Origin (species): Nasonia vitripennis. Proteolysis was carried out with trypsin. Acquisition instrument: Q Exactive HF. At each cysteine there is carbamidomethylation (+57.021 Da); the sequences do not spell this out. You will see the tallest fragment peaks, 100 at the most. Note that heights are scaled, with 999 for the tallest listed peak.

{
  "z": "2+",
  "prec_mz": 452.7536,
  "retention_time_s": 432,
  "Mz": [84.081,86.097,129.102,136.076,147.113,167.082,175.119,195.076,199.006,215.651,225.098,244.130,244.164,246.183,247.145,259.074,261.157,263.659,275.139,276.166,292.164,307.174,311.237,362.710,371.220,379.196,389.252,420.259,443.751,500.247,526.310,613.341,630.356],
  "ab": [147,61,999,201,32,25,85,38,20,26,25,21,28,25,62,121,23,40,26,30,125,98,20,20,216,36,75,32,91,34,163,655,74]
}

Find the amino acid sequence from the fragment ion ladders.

Precursor (2+) at m/z 452.7536: neutral mass 903.493 Da.

y ions, from the C-terminus, starting at water plus a proton (19.018):
y1 175.119: +156.101 = R
y2 276.166: +101.047 = T
y3 389.252: +113.086 = L/I
y4 526.310: +137.058 = H
y5 613.341: +87.031 = S
Step from the final y ion to the whole peptide (MH+): 291.16 = a gap (could be K + Y, in either order)

With a proton (1.007) as the starting point, the b ladder from the N-terminus reads:
b2 292.164: +291.157 = a gap (could be K + Y, in either order)
b3 379.196: +87.032 = S

That gives [291.157]SHLTR; these steps do not settle the rest. Leu and Ile weigh the same, so both are written L.

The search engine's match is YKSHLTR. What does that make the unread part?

Gap 291.157 -> YK (291.158)
Whole peptide: calculated 903.493 Da, measured 903.493.

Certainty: 99%
Assigned peaks:
K-NH3 immonium: 84.081
L/I immonium: 86.097
Y immonium: 136.076
y(1): 175.119
int. SH: 225.098
y(4)++: 263.659
b(2)-NH3: 275.139
y(2): 276.166
b(2): 292.164
y(5)++: 307.174
y(6)-NH3++: 362.710
y(6)++: 371.220
b(3): 379.196
y(3): 389.252
precursor-H2O++: 443.751
y(4): 526.310
y(5): 613.341